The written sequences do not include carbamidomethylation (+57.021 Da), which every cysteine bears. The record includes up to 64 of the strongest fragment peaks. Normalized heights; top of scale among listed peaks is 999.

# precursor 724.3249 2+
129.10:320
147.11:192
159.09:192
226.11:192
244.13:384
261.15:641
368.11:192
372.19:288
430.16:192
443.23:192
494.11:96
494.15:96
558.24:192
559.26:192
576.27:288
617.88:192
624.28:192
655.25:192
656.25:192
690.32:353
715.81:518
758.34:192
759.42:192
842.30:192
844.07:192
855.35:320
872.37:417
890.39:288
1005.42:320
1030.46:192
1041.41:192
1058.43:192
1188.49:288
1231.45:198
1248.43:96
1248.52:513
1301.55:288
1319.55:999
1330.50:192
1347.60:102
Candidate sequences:
* KANEDAENWENK | 99%
Molecular formula: C60H90N18O24
Precursor error: -1.6 ppm
Cleavages seen: 8 of 11
Protein: Testis specific 10 (TSGA10, A0A8D1HWX1)
Measured neutral mass: 1446.635 Da
Interpreted peaks:
- 129.10: y1-H2O
- 244.13: y2-NH3
- 261.15: y2
- 372.19: y3-H2O
- 430.16: int. ANED
- 443.23: b4
- 559.26: y4-NH3
- 576.27: y4
- 690.32: y5
- 715.81: p-NH3(2+)
- 758.34: b7
- 855.35: b8-NH3
- 872.37: b8
- 890.39: y7
- 1005.42: y8
- 1041.41: b9-NH3
- 1248.52: y10
- 1301.55: b11
- 1319.55: y11

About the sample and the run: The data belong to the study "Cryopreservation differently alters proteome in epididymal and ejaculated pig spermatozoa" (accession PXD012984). Sample: Sus scrofa domesticus. Recorded for this sample: material: spermatozoa. Proteolysis: trypsin. Instrument for these spectra: TripleTOF 5600.